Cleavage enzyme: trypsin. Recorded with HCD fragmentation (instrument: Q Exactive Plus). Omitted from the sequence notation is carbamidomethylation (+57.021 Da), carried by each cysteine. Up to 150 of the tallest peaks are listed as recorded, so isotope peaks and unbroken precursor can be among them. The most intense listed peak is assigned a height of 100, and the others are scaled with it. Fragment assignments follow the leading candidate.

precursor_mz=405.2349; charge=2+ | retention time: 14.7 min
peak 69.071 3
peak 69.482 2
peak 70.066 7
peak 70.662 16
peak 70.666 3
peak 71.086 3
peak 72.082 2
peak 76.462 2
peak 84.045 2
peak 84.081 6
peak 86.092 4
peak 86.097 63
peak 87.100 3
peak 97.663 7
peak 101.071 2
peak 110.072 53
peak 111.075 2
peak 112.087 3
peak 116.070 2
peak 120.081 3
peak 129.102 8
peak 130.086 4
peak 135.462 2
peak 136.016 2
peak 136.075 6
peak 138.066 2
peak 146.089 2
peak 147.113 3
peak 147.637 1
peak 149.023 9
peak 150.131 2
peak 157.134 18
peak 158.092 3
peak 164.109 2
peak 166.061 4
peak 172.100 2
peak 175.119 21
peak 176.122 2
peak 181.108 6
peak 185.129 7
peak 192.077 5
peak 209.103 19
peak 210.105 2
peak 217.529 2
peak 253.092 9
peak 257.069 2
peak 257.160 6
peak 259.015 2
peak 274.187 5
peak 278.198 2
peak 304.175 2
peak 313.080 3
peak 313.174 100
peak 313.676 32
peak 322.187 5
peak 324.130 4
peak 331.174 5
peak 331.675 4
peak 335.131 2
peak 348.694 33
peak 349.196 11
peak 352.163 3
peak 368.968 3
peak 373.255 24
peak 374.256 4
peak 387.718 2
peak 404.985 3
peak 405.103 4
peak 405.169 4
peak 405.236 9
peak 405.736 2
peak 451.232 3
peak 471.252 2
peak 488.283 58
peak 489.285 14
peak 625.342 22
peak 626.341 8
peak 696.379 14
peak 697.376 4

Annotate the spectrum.
y1 at 175.119, y2 at 274.187, y3 at 373.255, y4 at 488.283, y5 at 625.342, y5(2+) at 313.174, y6 at 696.379, y6(2+) at 348.694, b2 at 185.129, b3 at 322.187, y1-NH3 at 158.092, y2-NH3 at 257.160, y4-NH3 at 471.252, b3-H2O at 304.175, a2 at 157.134, prec(2+) at 405.236, internal AH-CO at 181.108, internal AH at 209.103, internal HD at 253.092, internal AHD at 324.130, internal HDV at 352.163, internal HDVV at 451.232, immonium V at 72.082, immonium L/I at 86.097, immonium H at 110.072, immonium R-NH3 at 112.087, immonium L/I+i at 87.100, immonium H+i at 111.075, y1+i at 176.122, internal AH+i at 210.105, y5(2+)+i at 313.676, y6(2+)+i at 349.196, y3+i at 374.256, prec(2+)+i at 405.736, y4+i at 489.285, y5+i at 626.341, y6+i at 697.376

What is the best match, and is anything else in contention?
IAHDVVR (99%)

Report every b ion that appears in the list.
b2 and b3.

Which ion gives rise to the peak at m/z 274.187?
That's y2 at m/z 274.187, in other words the last 2 residues (VR), charge 1+.